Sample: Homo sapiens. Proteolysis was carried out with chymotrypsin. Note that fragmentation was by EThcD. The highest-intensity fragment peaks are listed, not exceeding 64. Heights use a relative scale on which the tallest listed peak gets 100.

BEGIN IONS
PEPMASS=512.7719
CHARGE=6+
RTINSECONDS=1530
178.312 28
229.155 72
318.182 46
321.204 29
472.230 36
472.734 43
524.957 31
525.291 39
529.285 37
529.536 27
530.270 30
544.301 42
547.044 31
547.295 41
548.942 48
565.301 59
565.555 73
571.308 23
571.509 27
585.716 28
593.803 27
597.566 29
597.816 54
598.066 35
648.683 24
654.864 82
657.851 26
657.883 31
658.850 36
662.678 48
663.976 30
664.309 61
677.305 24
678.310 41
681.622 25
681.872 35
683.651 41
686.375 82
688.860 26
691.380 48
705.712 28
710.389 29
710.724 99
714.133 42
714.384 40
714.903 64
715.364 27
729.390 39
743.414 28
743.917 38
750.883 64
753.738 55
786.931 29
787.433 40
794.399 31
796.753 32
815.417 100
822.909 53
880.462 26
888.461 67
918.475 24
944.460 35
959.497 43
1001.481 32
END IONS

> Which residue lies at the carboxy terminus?
Phenylalanine, F.

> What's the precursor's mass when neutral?
The m/z less the proton mass (1.00728), all multiplied by 6, is 3070.588 Da.

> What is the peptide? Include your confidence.
RFHVEEEGKGKDASGNKVKAEPAKIEAF
Certainty: 99%
Not ruled out: -

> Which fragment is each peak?
321.20 c2 | 472.73 c7++ | 524.96 z15+++ | 525.29 z15+++ M+1 | 544.30 z10++ | 548.94 c15+++ | 593.80 c10++ | 648.68 z19+++ | 657.85 c11++ | 657.88 z12++ | 662.68 c18+++ | 686.38 c5 | 691.38 z20+++ | 710.39 z21+++ | 714.90 z13++ | 715.36 c12++ | 743.41 z14++ | 743.92 z14++ M+1 | 750.88 c13++ | 786.93 z15++ | 787.43 z15++ M+1 | 794.40 c14++ | 815.42 c6 | 822.91 c15++ | 888.46 z8 | 944.46 c7 | 959.50 z9 | 1001.48 c8

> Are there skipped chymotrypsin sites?
1 (after F2).

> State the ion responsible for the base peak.
At m/z 815.417 the ion is c6, which denotes the first 6 residues (RFHVEE), charge 1+.

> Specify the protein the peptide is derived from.
Phosphoglycerate kinase 1 (PGK1, P00558), residues 123 to 150.